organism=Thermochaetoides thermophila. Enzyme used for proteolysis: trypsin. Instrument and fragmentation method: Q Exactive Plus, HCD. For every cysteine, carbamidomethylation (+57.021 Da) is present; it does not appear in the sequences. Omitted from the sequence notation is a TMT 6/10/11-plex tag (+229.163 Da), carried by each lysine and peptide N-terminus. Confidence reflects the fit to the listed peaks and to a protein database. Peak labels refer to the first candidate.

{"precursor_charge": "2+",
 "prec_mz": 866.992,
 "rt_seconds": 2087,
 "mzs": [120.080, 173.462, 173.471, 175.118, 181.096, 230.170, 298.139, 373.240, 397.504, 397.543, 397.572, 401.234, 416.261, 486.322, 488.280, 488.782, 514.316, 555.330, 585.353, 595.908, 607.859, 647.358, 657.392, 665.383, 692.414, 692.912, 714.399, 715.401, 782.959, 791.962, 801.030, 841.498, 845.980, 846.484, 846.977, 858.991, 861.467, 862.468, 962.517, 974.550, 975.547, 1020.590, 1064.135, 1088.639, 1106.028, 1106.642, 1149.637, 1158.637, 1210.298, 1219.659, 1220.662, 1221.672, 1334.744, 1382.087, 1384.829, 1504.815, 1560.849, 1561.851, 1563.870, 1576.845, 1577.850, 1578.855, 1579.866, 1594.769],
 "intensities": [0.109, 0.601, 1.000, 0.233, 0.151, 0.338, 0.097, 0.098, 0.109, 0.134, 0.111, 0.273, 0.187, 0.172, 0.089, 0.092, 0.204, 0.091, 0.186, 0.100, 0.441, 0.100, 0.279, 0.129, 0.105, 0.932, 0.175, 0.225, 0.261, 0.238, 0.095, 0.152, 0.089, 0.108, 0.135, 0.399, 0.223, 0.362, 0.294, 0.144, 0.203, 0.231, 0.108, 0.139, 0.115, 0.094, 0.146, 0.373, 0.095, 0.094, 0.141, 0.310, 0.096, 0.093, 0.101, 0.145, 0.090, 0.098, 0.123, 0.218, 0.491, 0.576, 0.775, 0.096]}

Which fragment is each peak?
y1+ +R at 175.12; y4+ +GLA at 416.26; y11+ at 1219.66; b2+ +GN at 401.23; b3+ +I at 514.32; b4+ +A at 585.35; b5+ +E at 714.40; b6+ +F at 861.47; b7+ +L at 974.55; a2+ at 373.24; a3+ at 486.32; immonium F at 120.08; intact tag at 230.17; y11+ isotope at 1220.66

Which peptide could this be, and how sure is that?
GNIAEFLLTEGLAR
How sure: firm